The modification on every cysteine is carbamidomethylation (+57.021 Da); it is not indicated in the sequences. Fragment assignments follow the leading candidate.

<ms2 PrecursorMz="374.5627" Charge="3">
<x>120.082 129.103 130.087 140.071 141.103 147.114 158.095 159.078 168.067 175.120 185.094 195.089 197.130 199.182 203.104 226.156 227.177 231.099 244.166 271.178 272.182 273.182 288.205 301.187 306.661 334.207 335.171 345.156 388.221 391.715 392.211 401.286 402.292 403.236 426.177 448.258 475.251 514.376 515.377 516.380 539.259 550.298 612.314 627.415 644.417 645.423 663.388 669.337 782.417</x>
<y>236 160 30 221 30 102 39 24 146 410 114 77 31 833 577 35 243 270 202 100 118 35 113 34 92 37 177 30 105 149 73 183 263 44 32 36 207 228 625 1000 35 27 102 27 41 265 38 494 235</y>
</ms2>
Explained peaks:
* 147.114 = y1 +K
* 244.166 = y2 +P
* 301.187 = y3 +G
* 388.221 = y4 +S
* 475.251 = y5 +S
* 612.314 = y6 +H
* 306.661 = y6++
* 669.337 = y7 +G
* 335.171 = y7++
* 782.417 = y8 +L
* 391.715 = y8++
* 448.258 = y9++ +L
* 227.177 = b2 +II
* 129.103 = y1-H2O
* 130.087 = y1-NH3
* 226.156 = y2-H2O
* 199.182 = a2
Proposed peptide: IILLGHSSGPK - 99%
Modifications: none; Explained intensity: 37%; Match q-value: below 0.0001; Precursor neutral mass: 1120.666 Da; Stretches of unproven order: none

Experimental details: In terms of species, the sample is from Arabidopsis thaliana. Recorded for this sample: strain: Col-0; genotype: wild type; material: seedlings (cotyledons); treatment: lincomycin; time: 6 days after sowing; extract: soluble protein fraction. Cleavage enzyme: trypsin. Instrument for these spectra: Q Exactive.